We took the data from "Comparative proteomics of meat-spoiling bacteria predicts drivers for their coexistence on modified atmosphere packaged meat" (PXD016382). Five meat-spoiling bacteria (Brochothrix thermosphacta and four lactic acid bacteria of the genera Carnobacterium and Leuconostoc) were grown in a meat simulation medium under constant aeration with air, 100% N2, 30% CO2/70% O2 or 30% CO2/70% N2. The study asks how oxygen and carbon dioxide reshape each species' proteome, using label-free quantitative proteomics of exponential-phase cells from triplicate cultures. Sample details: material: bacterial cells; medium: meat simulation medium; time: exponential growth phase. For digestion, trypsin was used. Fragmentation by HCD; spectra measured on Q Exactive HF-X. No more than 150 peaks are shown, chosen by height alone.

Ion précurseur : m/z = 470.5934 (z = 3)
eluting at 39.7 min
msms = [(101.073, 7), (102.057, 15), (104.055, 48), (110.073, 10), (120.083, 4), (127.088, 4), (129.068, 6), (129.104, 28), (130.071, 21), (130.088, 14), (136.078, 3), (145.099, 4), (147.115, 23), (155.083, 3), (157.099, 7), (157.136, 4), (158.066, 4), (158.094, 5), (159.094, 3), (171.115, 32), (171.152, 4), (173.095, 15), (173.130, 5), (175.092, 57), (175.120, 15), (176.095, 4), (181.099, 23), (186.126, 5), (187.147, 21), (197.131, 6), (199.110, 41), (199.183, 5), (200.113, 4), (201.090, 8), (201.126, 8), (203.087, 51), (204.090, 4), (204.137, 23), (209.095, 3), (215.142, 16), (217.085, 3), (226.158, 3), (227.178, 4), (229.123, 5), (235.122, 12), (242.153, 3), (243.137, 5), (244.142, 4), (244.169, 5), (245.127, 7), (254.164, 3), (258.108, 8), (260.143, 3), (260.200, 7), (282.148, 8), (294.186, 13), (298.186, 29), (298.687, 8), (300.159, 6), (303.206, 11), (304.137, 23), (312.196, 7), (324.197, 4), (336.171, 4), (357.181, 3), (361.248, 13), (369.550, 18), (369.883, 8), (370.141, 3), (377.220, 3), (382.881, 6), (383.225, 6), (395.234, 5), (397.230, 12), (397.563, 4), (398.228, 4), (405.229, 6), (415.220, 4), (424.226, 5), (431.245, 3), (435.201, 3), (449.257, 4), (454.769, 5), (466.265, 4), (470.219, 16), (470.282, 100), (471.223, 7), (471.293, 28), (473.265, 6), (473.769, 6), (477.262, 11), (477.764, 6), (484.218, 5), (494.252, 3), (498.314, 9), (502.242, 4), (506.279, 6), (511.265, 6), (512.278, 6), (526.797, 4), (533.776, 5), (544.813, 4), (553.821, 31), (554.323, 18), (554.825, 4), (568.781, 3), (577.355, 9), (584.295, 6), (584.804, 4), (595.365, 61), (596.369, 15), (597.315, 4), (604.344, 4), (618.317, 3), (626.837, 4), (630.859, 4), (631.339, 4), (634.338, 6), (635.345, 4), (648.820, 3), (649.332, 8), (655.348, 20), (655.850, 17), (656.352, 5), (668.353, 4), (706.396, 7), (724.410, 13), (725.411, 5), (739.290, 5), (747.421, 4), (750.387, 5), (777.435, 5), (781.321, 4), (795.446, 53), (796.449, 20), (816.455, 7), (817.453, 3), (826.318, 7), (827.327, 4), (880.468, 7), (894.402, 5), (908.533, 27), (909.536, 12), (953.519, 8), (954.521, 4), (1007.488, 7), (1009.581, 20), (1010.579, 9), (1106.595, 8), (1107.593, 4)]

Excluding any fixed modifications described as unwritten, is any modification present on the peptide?
None.

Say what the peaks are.
102.057 is E immonium | 104.055 is M immonium | 110.073 is H immonium | 129.104 is y1-H2O | 130.088 is y1-NH3 | 145.099 is int. AT-CO | 147.115 is y1 | 155.083 is int. AT-H2O | 171.115 is int. TP-CO | 173.095 is int. AT | 175.092 is a2 | 176.095 is a2 isotope | 181.099 is int. TP-H2O | 187.147 is int. TI-CO | 197.131 is int. TI-H2O | 199.110 is int. TP | 200.113 is int. TP isotope | 201.090 is int. AE | 203.087 is b2 | 204.090 is b2 isotope | 215.142 is int. TI | 235.122 is int. PH | 260.200 is y2 | 282.148 is int. TPT-H2O | 294.186 is int. PTI-H2O | 298.186 is y5++ | 298.687 is y5++ isotope | 300.159 is int. TPT | 304.137 is b3 | 312.196 is int. PTI | 336.171 is int. PHT | 361.248 is y3 | 369.550 is y10+++ | 369.883 is y10+++ isotope | 398.228 is y7++ | 435.201 is int. AEPH | 449.257 is int. PHTL | 454.769 is y8++ | 498.314 is y4 | 502.242 is b5 | 512.278 is int. PTIAE | 544.813 is y10-H2O++ | 553.821 is y10++ | 554.323 is y10++ isotope | 554.825 is y10++ 2nd isotope | 577.355 is y5-H2O | 595.365 is y5 | 596.369 is y5 isotope | 597.315 is b6-H2O | 604.344 is y11++ | 630.859 is y12-H2O++ | 668.353 is b7-H2O | 706.396 is y6-H2O | 724.410 is y6 | 725.411 is y6 isotope | 777.435 is y7-H2O | 795.446 is y7 | 796.449 is y7 isotope | 908.533 is y8 | 909.536 is y8 isotope | 1009.581 is y9 | 1010.579 is y9 isotope

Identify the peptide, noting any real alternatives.
MATPTIAEPHTLK
Match probability: 99%